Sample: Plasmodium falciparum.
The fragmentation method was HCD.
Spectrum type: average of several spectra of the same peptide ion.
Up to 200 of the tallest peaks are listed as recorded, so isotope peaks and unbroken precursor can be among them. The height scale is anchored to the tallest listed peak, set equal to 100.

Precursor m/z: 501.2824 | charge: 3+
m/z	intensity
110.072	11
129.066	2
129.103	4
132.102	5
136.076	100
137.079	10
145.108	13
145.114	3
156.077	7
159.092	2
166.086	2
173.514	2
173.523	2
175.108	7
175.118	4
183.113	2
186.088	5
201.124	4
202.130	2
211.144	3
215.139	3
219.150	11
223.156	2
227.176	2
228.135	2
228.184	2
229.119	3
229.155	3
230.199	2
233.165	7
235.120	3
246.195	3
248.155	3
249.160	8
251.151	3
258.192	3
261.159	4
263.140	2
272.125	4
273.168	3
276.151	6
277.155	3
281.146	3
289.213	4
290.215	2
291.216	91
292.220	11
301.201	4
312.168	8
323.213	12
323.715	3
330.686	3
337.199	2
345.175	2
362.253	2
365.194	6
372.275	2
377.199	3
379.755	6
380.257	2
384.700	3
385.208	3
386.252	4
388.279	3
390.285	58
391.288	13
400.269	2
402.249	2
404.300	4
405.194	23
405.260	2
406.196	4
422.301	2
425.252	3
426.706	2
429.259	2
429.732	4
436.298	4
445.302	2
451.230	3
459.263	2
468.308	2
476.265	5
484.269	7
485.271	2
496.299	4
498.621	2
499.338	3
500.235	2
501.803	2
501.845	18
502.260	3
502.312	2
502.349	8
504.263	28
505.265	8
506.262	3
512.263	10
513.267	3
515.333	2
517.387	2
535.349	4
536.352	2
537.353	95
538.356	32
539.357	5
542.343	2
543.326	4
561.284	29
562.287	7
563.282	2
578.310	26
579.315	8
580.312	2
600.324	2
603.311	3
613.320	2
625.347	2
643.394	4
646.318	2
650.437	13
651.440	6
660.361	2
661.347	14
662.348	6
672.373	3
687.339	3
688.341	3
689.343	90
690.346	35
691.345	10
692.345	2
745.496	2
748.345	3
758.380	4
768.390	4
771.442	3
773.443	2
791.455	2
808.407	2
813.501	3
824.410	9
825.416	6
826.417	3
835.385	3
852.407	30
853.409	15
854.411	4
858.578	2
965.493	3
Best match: (itraq4)-MEVGQYIFVK(itraq4) - 0.99
Molecular formula: C65[13C]6H112N14[15N]2O17S
Bonds covered: 9 of 9
Labelled peaks: 136.076 (imm Y), 137.079 (imm Y 13C), 145.108 (whole tag), 186.088 (internal GQ), 201.124 (internal EV-CO), 229.119 (internal EV), 233.165 (internal IF-CO), 248.155 (a1), 249.160 (internal YI-CO), 261.159 (internal IF), 276.151 (b1), 277.155 (internal YI), 291.216 (y1), 292.220 (y1 13C), 372.275 (y2-H2O), 377.199 (a2), 390.285 (y2), 391.288 (y2 13C), 405.194 (b2), 406.196 (b2 13C), 476.265 (a3), 504.263 (b3), 505.265 (b3 13C), 506.262 (b3 13C2), 537.353 (y3), 538.356 (y3 13C), 539.357 (y3 13C2), 561.284 (b4), 562.287 (b4 13C), 563.282 (b4 13C2), 650.437 (y4), 651.440 (y4 13C), 661.347 (a5), 662.348 (a5 13C), 689.343 (b5), 690.346 (b5 13C), 691.345 (b5 13C2), 692.345 (b5 13C3), 813.501 (y5), 824.410 (a6), 825.416 (a6 13C), 826.417 (a6 13C2), 835.385 (b6-NH3), 852.407 (b6), 853.409 (b6 13C), 854.411 (b6 13C2), 965.493 (b7)